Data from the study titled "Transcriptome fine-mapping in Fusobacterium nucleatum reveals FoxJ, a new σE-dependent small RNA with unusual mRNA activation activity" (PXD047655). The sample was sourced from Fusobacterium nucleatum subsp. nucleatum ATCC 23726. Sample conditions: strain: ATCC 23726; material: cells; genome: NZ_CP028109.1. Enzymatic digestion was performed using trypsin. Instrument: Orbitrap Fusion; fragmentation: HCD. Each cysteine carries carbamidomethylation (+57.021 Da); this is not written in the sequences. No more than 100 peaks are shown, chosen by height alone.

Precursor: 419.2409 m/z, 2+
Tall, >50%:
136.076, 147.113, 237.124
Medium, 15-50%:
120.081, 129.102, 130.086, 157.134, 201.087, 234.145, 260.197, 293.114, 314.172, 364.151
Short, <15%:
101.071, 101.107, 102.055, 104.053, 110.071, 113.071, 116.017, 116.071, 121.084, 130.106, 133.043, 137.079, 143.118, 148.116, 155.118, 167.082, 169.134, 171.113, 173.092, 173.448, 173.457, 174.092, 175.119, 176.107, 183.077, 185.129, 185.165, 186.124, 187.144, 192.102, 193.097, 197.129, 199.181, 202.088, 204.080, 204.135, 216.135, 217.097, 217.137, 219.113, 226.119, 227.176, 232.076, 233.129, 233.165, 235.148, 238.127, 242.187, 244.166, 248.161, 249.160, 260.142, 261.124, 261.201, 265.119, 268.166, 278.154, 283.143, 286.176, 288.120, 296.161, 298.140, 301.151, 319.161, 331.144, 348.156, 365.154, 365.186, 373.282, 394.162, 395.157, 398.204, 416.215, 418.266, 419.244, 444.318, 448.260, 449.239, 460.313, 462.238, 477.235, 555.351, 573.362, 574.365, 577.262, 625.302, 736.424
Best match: TYEAIIK (confidence 99%)
PTMs: none | Intensity explained: 49% | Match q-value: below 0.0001 | From protein: DNA-directed RNA polymerase subunit beta (rpoB, Q8RHI6) | Protein positions: 1103-1109 | Organism: Fusobacterium nucleatum
Annotation: 101.107 imm. K | 102.055 imm. E | 129.102 y1-18 | 130.086 y1-17 | 130.106 y1-18 iso1 | 136.076 imm. Y | 137.079 imm. Y iso1 | 147.113 y1 | 148.116 y1 iso1 | 237.124 a2 | 238.127 a2 iso1 | 242.187 y2-18 | 260.197 y2 | 261.201 y2 iso1 | 265.119 b2 | 296.161 internal EAI-18 | 314.172 internal EAI | 364.151 internal YEA | 365.154 internal YEA iso1 | 373.282 y3 | 394.162 b3 | 444.318 y4 | 477.235 internal YEAI | 555.351 y5-18 | 573.362 y5 | 574.365 y5 iso1 | 736.424 y6